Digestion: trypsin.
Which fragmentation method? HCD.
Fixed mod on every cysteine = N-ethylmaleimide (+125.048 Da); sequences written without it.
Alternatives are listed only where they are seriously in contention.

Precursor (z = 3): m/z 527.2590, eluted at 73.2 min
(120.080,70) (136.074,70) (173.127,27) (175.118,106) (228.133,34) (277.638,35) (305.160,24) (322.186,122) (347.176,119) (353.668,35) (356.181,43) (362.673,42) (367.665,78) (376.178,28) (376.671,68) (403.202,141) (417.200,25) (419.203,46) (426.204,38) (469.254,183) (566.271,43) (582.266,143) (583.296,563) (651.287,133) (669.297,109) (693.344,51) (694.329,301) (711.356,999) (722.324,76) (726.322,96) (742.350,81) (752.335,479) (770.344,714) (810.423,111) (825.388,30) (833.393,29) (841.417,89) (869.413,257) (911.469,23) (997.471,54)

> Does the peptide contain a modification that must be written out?
Nope.

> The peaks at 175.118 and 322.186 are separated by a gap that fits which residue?
Gap 147.068: phenylalanine (F), residue mass 147.068.

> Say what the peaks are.
mz,ion
175.118,y1 +R
322.186,y2 +F
469.254,y3 +F
583.296,y4 +N
711.356,y5 +Q
356.181,y5(2+)
810.423,y6 +V
911.469,y7 +T
419.203,b3 +DRF
582.266,b4 +Y
669.297,b5 +S
770.344,b6 +T
869.413,b7 +V
997.471,b8 +Q
305.160,y2-NH3
566.271,y4-NH3
694.329,y5-NH3
651.287,b5-H2O
752.335,b6-H2O
376.671,b6-H2O(2+)
426.204,b7-H2O(2+)
742.350,a6
841.417,a7
228.133,internal-VQ
120.080,immonium F
136.074,immonium Y

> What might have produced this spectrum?
DRFYSTVQNFFR [secure]

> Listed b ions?
b3, b4, b5, b6, b7 and b8.

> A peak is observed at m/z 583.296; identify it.
The ion observed at m/z 583.296 is y4. It represents the last 4 residues (NFFR), charge 1+.

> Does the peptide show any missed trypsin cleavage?
1 in total, after R2.

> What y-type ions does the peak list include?
y1, y2, y3, y4, y5, y6 and y7.